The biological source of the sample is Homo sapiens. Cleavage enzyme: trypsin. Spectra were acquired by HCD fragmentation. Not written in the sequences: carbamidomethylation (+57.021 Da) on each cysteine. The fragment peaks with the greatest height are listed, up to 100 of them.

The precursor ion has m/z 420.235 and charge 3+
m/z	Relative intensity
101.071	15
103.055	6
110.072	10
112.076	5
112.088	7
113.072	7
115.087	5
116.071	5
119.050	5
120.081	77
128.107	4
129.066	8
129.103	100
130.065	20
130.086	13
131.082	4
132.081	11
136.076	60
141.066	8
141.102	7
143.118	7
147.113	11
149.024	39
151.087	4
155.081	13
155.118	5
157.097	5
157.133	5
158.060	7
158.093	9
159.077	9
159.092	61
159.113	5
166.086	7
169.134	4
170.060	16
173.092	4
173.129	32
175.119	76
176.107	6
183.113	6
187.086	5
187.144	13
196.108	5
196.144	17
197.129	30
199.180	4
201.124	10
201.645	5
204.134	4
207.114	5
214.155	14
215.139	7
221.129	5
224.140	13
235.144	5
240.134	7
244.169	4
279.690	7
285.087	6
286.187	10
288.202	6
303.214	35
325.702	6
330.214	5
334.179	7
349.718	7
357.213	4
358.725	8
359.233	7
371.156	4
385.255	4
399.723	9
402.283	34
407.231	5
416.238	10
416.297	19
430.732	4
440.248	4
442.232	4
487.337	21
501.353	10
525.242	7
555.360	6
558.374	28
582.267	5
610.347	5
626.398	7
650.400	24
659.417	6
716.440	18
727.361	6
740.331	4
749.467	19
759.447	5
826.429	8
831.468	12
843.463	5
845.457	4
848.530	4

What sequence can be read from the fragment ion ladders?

From precursor m/z 420.235 and charge 3+, the neutral mass comes to 1257.683 Da.

y series, C-terminal residue first, counted from water plus a proton (19.018):
y1 175.119: +156.101 = R
y2 303.214: +128.095 = K
y3 402.283: +99.069 = V
y4 501.353: +99.070 = V
y5 558.374: +57.021 = G
y6 659.417: +101.043 = T
y7 716.440: +57.023 = G
y8 831.468: +115.028 = D
From the last y ion to the whole peptide (MH+): 427.22 = a gap (residues unknown)

Result: [427.22]DGTGVVKR, incomplete where a mass is shown.

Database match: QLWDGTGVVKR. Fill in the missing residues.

The gap of 427.22 is QLW, calculated 427.222.
Whole peptide: calculated 1257.683 Da, measured 1257.683.

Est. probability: 99%
Identified fragments: a1+ at 101.071; Imm-R-NH3 at 112.088; y1-NH3+ at 158.093; Imm-W at 159.092; y1+ at 175.119; y3++ at 201.645; a2+ at 214.155; b2-H2O+ at 224.140; y5++ at 279.690; y2-NH3+ at 286.187; y2+ at 303.214; y6++ at 330.214; y7-H2O++ at 349.718; TGVV internal at 357.213; y7++ at 358.725; y3-NH3+ at 385.255; y3+ at 402.283; y8-H2O++ at 407.231; y8++ at 416.238; y4+ at 501.353; b4-H2O+ at 525.242; y5+ at 558.374; b5-H2O+ at 582.267; y6+ at 659.417; y7+ at 716.440; b7-H2O+ at 740.331; y8+ at 831.468